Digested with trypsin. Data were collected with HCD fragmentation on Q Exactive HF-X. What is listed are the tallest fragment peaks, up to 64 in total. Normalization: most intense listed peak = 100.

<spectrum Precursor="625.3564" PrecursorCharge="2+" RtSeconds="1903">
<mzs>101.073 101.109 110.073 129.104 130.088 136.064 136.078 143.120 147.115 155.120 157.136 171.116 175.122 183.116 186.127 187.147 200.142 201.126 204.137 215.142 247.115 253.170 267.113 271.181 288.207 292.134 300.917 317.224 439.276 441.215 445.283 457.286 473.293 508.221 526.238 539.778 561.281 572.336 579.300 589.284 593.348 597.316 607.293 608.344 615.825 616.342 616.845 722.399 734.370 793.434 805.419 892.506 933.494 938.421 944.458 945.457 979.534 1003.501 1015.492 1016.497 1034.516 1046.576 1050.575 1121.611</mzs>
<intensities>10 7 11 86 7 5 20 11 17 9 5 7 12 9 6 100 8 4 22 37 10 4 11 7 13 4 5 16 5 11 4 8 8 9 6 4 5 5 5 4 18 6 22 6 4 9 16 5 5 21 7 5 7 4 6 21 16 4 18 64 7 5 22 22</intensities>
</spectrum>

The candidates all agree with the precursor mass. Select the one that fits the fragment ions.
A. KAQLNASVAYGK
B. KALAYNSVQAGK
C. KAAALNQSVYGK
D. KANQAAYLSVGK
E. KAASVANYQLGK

The answer is E, KAASVANYQLGK.

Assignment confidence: 99%
Matched peaks:
129.104: y1-H2O
204.137: y2
1050.575: y10
1121.611: y11
793.434: y7
136.078: immonium Y
147.115: y1
317.224: y3
979.534: y9
616.845: prec-NH3++
101.073: immonium Q
183.116: b2-NH3
200.142: b2
457.286: b5
933.494: b9
130.088: y1-NH3
271.181: b3
101.109: a1
608.344: y5
186.127: y2-H2O
892.506: y8
1046.576: b10
722.399: y6
439.276: b5-H2O
253.170: b3-H2O
445.283: y4